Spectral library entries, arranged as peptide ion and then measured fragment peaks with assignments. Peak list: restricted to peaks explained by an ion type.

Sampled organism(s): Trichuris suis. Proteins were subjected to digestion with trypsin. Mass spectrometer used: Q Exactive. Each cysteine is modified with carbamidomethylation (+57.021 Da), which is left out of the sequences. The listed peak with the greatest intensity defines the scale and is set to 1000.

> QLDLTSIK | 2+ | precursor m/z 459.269
[
1) mz 74.0607 intensity 27 [immonium T]
2) mz 84.0450 intensity 112 [immonium Q-NH3]
3) mz 84.0814 intensity 162 [immonium K-NH3]
4) mz 86.0970 intensity 1000 [immonium L/I]
5) mz 88.0399 intensity 46 [immonium D]
6) mz 101.0712 intensity 55 [a1]
7) mz 129.1025 intensity 225 [y1-H2O]
8) mz 130.0864 intensity 189 [y1-NH3]
9) mz 147.1130 intensity 318 [y1]
10) mz 171.0770 intensity 13 [internal-TS-H2O]
11) mz 173.1282 intensity 31 [internal-SI-CO]
12) mz 187.1450 intensity 19 [internal-LT-CO]
13) mz 189.0873 intensity 16 [internal-TS]
14) mz 197.1286 intensity 361 [internal-LT-H2O]
15) mz 201.1237 intensity 81 [internal-SI]
16) mz 214.1549 intensity 104 [a2]
17) mz 215.1400 intensity 20 [internal-LT]
18) mz 224.1404 intensity 47 [b2-H2O]
19) mz 225.1230 intensity 87 [b2-NH3]
20) mz 229.1183 intensity 52 [internal-LD]
21) mz 242.1869 intensity 16 [y2-H2O]
22) mz 260.1971 intensity 112 [y2]
23) mz 312.1583 intensity 18 [internal-DLT-H2O]
24) mz 330.1672 intensity 22 [internal-DLT]
25) mz 339.1652 intensity 58 [b3-H2O]
26) mz 340.1493 intensity 40 [b3-NH3]
27) mz 347.2290 intensity 113 [y3]
28) mz 430.2651 intensity 14 [y4-H2O]
29) mz 448.2767 intensity 211 [y4]
30) mz 450.2638 intensity 164 [parent-H2O^2+]
31) mz 452.2507 intensity 30 [b4-H2O]
32) mz 553.3024 intensity 21 [b5-H2O]
33) mz 554.2866 intensity 13 [b5-NH3]
34) mz 561.3610 intensity 99 [y5]
35) mz 640.3267 intensity 46 [b6-H2O]
36) mz 658.3827 intensity 19 [y6-H2O]
37) mz 676.3878 intensity 154 [y6]
38) mz 789.4777 intensity 13 [y7]
]
How sure: 0.99

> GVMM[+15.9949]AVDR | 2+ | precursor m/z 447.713
[
1) mz 72.0815 intensity 344 [immonium V]
2) mz 88.0398 intensity 53 [immonium D]
3) mz 104.0533 intensity 571 [immonium M]
4) mz 112.0869 intensity 42 [immonium R-NH3]
5) mz 129.1025 intensity 1000 [a2]
6) mz 157.0967 intensity 179 [b2]
7) mz 158.0921 intensity 38 [y1-NH3]
8) mz 175.1192 intensity 478 [y1]
9) mz 273.1189 intensity 31 [y2-NH3]
10) mz 288.1372 intensity 47 [b3]
11) mz 290.1461 intensity 63 [y2]
12) mz 337.6680 intensity 124 [y6-CH4SO^2+]
13) mz 350.1208 intensity 33 [internal-MM[+15.9949]A]
14) mz 369.6660 intensity 91 [y6^2+]
15) mz 389.2132 intensity 106 [y3]
16) mz 460.2514 intensity 473 [y4]
17) mz 543.2884 intensity 268 [y5-CH4SO]
18) mz 607.2870 intensity 235 [y5]
19) mz 674.3282 intensity 289 [y6-CH4SO]
20) mz 738.3266 intensity 82 [y6]
]
How sure: 0.99

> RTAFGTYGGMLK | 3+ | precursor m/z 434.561
[
1) mz 101.1077 intensity 52 [immonium K]
2) mz 104.0532 intensity 340 [immonium M]
3) mz 120.0811 intensity 825 [immonium F]
4) mz 129.1024 intensity 584 [y1-H2O]
5) mz 130.0864 intensity 312 [y1-NH3]
6) mz 136.0758 intensity 1000 [immonium Y]
7) mz 147.1128 intensity 649 [y1]
8) mz 246.0907 intensity 186 [internal-GGM]
9) mz 260.1964 intensity 200 [y2]
10) mz 276.1339 intensity 49 [internal-AFG]
11) mz 278.1156 intensity 104 [internal-YGG]
12) mz 301.1981 intensity 102 [a3]
13) mz 329.1936 intensity 303 [b3]
14) mz 334.6770 intensity 38 [y6^2+]
15) mz 376.1986 intensity 172 [y7-H2O^2+]
16) mz 418.7066 intensity 68 [b8-H2O^2+]
17) mz 505.2827 intensity 557 [y5]
18) mz 533.2830 intensity 404 [b5]
19) mz 606.3372 intensity 174 [a6]
20) mz 616.3194 intensity 182 [b6-H2O]
21) mz 634.3312 intensity 224 [b6]
22) mz 668.3428 intensity 234 [y6]
23) mz 893.4329 intensity 91 [b9-H2O]
]
How sure: 0.99

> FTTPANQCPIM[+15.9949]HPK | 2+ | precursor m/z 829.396
[
1) mz 120.0812 intensity 324 [immonium F]
2) mz 129.1025 intensity 629 [y1-H2O]
3) mz 130.0864 intensity 190 [y1-NH3]
4) mz 133.0434 intensity 79 [immonium C(cam)]
5) mz 141.1025 intensity 165 [internal-PA-CO]
6) mz 147.1130 intensity 294 [y1]
7) mz 169.0975 intensity 252 [internal-PA]
8) mz 171.1128 intensity 108 [internal-TP-CO]
9) mz 199.1080 intensity 120 [internal-TP]
10) mz 221.1288 intensity 124 [a2]
11) mz 226.1554 intensity 161 [y2-H2O]
12) mz 231.1131 intensity 881 [b2-H2O]
13) mz 235.1193 intensity 130 [internal-HP]
14) mz 243.1093 intensity 112 [internal-NQ]
15) mz 244.1656 intensity 895 [y2]
16) mz 249.1233 intensity 176 [b2]
17) mz 252.1339 intensity 188 [internal-TPA-H2O]
18) mz 270.1467 intensity 76 [internal-TPA]
19) mz 283.1405 intensity 341 [internal-PAN]
20) mz 285.1024 intensity 88 [internal-M[+15.9949]H]
21) mz 332.1605 intensity 338 [b3-H2O]
22) mz 358.1772 intensity 125 [internal-PIM[+15.9949]]
23) mz 363.2162 intensity 89 [y3-H2O]
24) mz 381.2244 intensity 342 [y3]
25) mz 398.1831 intensity 98 [internal-IM[+15.9949]H]
26) mz 403.1409 intensity 83 [internal-NQC]
27) mz 411.2007 intensity 258 [internal-PANQ]
28) mz 464.2637 intensity 77 [y4-CH4SO]
29) mz 528.2637 intensity 183 [y4]
30) mz 570.7676 intensity 110 [y9^2+]
31) mz 571.2321 intensity 125 [internal-PANQC]
32) mz 606.2847 intensity 79 [y10^2+]
33) mz 614.3006 intensity 81 [b6-H2O]
34) mz 622.8143 intensity 463 [y11-CH4SO^2+]
35) mz 646.3014 intensity 239 [y11-NH3^2+]
36) mz 654.8126 intensity 1000 [y11^2+]
37) mz 673.3353 intensity 109 [y12-CH4SO^2+]
38) mz 674.4018 intensity 487 [y6-CH4SO]
39) mz 696.3383 intensity 99 [y12-H2O^2+]
40) mz 696.8270 intensity 98 [y12-NH3^2+]
41) mz 705.3380 intensity 114 [y12^2+]
42) mz 738.3979 intensity 907 [y6]
43) mz 820.8796 intensity 96 [parent-NH3^2+]
44) mz 834.4286 intensity 348 [y7-CH4SO]
45) mz 898.4294 intensity 530 [y7]
46) mz 1009.4616 intensity 143 [y8-NH3]
47) mz 1026.4774 intensity 166 [y8]
48) mz 1076.5361 intensity 242 [y9-CH4SO]
49) mz 1140.5175 intensity 300 [y9]
50) mz 1211.5577 intensity 155 [y10]
51) mz 1244.6227 intensity 556 [y11-CH4SO]
52) mz 1308.6201 intensity 372 [y11]
]
How sure: 0.99

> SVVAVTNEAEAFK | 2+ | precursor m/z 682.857
[
1) mz 102.0552 intensity 29 [immonium E]
2) mz 120.0806 intensity 42 [immonium F]
3) mz 129.1026 intensity 242 [y1-H2O]
4) mz 130.0866 intensity 138 [y1-NH3]
5) mz 143.1181 intensity 166 [internal-VA-CO]
6) mz 147.1128 intensity 189 [y1]
7) mz 159.1130 intensity 926 [a2]
8) mz 171.1130 intensity 327 [internal-VA]
9) mz 173.1285 intensity 31 [internal-VT-CO]
10) mz 187.1079 intensity 1000 [b2]
11) mz 201.0873 intensity 35 [internal-EA]
12) mz 201.1234 intensity 60 [internal-VT]
13) mz 216.0979 intensity 103 [internal-TN]
14) mz 244.0931 intensity 44 [internal-NE]
15) mz 268.1660 intensity 61 [b3-H2O]
16) mz 270.1809 intensity 57 [internal-VVA]
17) mz 272.1241 intensity 51 [internal-AEA]
18) mz 272.1590 intensity 35 [internal-AVT]
19) mz 286.1761 intensity 576 [b3]
20) mz 294.1810 intensity 145 [y2]
21) mz 315.1302 intensity 55 [internal-NEA]
22) mz 329.2176 intensity 48 [a4]
23) mz 339.2020 intensity 142 [b4-H2O]
24) mz 345.1403 intensity 74 [internal-TNE]
25) mz 357.2128 intensity 305 [b4]
26) mz 365.2186 intensity 257 [y3]
27) mz 401.1652 intensity 36 [internal-EAEA]
28) mz 416.1778 intensity 65 [internal-TNEA]
29) mz 438.2756 intensity 36 [b5-H2O]
30) mz 476.2501 intensity 32 [y4-H2O]
31) mz 494.2604 intensity 134 [y4]
32) mz 565.3008 intensity 168 [y5]
33) mz 676.3328 intensity 34 [y6-H2O]
34) mz 694.3432 intensity 103 [y6]
35) mz 808.3864 intensity 217 [y7]
36) mz 909.4307 intensity 638 [y8]
37) mz 1008.5005 intensity 331 [y9]
38) mz 1062.5011 intensity 47 [y10-NH3]
39) mz 1079.5377 intensity 353 [y10]
40) mz 1178.6046 intensity 144 [y11]
]
How sure: 0.99